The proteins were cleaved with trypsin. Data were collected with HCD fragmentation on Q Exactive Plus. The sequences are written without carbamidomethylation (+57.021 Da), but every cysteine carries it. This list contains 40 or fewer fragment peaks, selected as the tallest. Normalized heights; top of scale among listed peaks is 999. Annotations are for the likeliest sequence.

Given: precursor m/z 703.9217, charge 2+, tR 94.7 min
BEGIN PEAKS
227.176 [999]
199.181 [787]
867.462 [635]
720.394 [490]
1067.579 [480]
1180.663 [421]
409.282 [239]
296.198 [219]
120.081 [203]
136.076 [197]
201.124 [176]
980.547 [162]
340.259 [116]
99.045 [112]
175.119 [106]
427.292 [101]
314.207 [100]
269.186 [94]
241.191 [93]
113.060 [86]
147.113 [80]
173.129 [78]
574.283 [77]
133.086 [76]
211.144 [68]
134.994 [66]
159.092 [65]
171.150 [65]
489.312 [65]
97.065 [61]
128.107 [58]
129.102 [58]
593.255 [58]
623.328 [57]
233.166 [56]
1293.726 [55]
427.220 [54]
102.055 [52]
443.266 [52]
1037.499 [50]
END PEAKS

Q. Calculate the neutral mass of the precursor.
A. The calculation (m/z − 1.00728) × 2 returns 1405.829 Da.

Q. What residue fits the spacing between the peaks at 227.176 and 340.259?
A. The residue matching the gap of 113.083 is leucine or isoleucine (L/I), residue mass 113.084.

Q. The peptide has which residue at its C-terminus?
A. Lysine, written K.

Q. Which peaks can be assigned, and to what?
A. y1 (147.113), y6 (720.394), y7 (867.462), y8 (980.547), y9 (1067.579), y10 (1180.663), b2 (227.176), b3 (340.259), b4 (427.292), y1-H2O (129.102), b4-H2O (409.282), a2 (199.181), int. LS-CO (173.129), int. LS (201.124), int. LLS-H2O (296.198), int. LLS (314.207), int. PSEI (427.220), imm. E (102.055), imm. F (120.081)

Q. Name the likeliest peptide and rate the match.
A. ILLSIFPSEIFK, probability 99%